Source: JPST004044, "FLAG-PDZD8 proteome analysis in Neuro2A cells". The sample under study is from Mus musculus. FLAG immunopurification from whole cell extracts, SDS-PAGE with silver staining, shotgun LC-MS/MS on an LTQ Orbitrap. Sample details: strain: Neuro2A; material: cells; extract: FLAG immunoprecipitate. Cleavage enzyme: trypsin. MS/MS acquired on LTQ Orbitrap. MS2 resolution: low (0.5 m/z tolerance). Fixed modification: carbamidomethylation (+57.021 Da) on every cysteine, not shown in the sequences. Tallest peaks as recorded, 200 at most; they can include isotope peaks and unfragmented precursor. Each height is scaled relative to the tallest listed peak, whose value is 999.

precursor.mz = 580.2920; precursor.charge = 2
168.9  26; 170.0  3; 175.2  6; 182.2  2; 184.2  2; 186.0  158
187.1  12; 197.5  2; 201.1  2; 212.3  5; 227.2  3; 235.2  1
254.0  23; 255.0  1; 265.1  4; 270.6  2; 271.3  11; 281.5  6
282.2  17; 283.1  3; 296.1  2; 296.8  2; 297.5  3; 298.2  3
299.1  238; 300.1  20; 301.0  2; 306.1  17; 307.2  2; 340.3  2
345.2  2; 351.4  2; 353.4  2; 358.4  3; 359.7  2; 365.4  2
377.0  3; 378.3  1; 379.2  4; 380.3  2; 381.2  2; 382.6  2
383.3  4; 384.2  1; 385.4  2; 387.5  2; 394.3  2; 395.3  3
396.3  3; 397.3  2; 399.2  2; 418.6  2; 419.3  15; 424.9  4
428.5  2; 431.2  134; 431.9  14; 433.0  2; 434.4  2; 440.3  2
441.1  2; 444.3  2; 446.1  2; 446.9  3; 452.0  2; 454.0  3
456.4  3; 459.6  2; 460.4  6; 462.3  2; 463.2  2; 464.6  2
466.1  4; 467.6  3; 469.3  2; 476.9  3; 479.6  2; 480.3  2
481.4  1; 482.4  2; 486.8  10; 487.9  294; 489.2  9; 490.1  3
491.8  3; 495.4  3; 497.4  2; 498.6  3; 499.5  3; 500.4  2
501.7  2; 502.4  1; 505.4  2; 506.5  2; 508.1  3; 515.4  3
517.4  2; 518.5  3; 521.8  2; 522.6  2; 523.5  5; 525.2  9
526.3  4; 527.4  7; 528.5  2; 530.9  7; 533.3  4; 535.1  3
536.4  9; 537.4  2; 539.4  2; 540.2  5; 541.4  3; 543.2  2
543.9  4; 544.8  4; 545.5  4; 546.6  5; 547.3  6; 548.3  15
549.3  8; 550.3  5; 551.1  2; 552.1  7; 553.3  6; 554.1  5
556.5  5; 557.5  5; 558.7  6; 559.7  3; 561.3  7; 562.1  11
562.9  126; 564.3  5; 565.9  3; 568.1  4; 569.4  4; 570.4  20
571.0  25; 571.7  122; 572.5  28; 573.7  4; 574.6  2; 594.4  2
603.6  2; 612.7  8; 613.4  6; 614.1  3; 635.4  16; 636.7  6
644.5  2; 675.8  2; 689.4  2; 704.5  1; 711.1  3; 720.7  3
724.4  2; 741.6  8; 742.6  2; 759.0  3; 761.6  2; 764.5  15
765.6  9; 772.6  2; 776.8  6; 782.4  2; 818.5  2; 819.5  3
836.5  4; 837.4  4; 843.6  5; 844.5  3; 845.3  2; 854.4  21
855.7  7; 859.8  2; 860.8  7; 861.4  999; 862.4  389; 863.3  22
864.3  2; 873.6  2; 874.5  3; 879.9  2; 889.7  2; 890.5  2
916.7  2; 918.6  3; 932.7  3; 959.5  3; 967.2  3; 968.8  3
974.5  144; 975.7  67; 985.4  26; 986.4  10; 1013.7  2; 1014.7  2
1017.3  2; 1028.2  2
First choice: GQLPESELMR (confidence 0.99)
Modifications: none | Calculated monoisotopic mass: 1158.5703 Da | Precursor error: -0.7 ppm | Matched intensity: 70% | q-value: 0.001 | Observed mass: 1158.569 Da
Peaks accounted for: 861.4 is y7; 431.2 is y7^2+; 974.5 is y8; 487.9 is y8^2+; 186.0 is b2; 299.1 is b3; 854.4 is b8; 985.4 is b9; 168.9 is b2-NH3; 862.4 is y7 isotope; 975.7 is y8 isotope; 986.4 is b9 isotope